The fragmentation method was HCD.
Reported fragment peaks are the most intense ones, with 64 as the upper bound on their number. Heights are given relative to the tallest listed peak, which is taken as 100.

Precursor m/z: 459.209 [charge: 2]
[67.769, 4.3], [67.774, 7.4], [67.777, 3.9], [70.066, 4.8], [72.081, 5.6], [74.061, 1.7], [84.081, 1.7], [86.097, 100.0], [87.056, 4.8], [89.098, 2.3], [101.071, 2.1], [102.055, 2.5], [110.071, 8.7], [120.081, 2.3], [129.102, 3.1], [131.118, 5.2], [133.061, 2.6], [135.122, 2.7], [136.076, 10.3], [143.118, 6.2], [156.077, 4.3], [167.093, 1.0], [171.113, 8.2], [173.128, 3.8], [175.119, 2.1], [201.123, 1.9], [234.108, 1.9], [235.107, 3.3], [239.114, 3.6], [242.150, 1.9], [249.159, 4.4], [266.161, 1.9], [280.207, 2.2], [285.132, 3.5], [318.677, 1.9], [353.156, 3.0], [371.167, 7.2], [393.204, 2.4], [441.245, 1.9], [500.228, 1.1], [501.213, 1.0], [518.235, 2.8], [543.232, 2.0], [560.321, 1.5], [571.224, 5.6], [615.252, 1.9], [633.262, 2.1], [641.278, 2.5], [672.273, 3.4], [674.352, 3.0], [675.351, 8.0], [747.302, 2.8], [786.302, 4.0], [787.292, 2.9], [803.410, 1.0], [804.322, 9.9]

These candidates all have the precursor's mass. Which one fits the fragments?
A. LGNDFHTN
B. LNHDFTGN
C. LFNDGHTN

(A)

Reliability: high, 99%
Assignments: 74.061 (imm T), 86.097 (imm L/I), 87.056 (imm N), 110.071 (imm H), 120.081 (imm F), 133.061 (y1), 143.118 (a2), 171.113 (b2), 234.108 (y2), 239.114 (int HT), 285.132 (int FH), 353.156 (y3-18), 371.167 (y3), 500.228 (y4-18), 501.213 (y4-17), 518.235 (y4), 615.252 (y5-18), 633.262 (y5), 747.302 (y6), 787.292 (y7-17), 804.322 (y7)